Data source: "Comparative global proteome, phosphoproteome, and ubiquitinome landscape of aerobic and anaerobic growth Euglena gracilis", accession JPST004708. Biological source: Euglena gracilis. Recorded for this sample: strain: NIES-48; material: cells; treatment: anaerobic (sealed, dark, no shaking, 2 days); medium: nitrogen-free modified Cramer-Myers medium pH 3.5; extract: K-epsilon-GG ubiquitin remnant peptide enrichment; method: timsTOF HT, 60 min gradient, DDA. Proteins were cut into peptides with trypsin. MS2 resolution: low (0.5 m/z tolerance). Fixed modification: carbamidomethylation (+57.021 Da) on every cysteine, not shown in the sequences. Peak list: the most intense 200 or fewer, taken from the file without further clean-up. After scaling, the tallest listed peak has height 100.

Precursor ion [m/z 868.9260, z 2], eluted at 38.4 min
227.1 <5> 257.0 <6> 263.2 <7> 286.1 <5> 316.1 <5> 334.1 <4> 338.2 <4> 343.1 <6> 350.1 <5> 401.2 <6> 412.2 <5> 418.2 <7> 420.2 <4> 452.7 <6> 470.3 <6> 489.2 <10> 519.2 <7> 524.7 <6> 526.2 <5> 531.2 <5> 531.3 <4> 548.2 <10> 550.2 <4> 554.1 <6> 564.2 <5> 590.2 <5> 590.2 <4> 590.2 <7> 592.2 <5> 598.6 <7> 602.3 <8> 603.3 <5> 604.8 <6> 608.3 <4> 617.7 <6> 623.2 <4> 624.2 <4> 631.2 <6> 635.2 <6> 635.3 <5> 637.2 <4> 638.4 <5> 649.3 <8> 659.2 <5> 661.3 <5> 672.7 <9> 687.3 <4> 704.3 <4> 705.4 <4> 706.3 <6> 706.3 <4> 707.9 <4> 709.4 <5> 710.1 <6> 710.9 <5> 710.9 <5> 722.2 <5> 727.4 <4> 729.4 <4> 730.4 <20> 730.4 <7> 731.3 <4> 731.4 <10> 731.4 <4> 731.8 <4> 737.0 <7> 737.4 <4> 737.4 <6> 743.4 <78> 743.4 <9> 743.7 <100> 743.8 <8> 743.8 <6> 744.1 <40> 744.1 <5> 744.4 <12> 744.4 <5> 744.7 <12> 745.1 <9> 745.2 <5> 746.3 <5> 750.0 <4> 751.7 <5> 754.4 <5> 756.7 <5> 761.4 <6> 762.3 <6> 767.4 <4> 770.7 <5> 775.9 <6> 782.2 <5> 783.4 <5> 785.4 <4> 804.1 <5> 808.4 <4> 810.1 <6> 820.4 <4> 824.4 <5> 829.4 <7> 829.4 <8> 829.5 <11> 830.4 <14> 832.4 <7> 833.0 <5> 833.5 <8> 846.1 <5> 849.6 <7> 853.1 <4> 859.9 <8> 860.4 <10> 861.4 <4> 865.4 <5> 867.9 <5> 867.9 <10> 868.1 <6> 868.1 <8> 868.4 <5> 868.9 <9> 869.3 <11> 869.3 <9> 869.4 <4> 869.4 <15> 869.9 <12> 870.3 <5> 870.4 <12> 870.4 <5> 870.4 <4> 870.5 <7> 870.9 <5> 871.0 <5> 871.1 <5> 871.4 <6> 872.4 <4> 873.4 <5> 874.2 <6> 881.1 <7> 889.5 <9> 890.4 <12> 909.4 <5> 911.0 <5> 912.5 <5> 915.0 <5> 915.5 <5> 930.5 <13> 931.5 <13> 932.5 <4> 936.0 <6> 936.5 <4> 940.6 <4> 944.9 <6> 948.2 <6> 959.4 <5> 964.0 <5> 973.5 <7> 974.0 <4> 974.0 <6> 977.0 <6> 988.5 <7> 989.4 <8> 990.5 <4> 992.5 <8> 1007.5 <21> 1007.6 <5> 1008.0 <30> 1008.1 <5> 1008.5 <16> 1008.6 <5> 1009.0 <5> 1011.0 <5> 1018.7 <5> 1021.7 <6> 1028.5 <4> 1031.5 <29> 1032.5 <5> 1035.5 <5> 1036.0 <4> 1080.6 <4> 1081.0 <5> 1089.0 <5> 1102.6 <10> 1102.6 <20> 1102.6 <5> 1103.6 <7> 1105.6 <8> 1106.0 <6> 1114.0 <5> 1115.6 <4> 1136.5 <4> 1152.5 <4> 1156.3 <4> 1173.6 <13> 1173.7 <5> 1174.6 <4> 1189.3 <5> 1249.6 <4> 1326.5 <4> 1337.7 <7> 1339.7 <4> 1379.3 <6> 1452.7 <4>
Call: DGLDYAATTVQLAGGER [0.99]
PTMs: none
Molecular formula: C73H117N21O28
Monoisotopic mass: 1735.8377 Da
Precursor error: -0.1 ppm
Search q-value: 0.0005
Source protein: Oxygen-evolving enhancer protein 1, chloroplastic (PSBO, P46483)
Annotated peaks: y4 at 418.2; y5 at 489.2; y6 at 602.3; y7 at 730.4; y8 at 829.5; y9 at 930.5; y10 at 1031.5; y11 at 1102.6; y12 at 1173.6; b5 at 564.2; b6 at 635.2; b7 at 706.3; b10 at 1007.5; y3-H2O at 343.1; y9-H2O at 912.5; b9-H2O at 890.4; b10-H2O at 989.4; precursor-H2O 2+ at 859.9; b10-H2O 13C at 990.5; y10 13C at 1032.5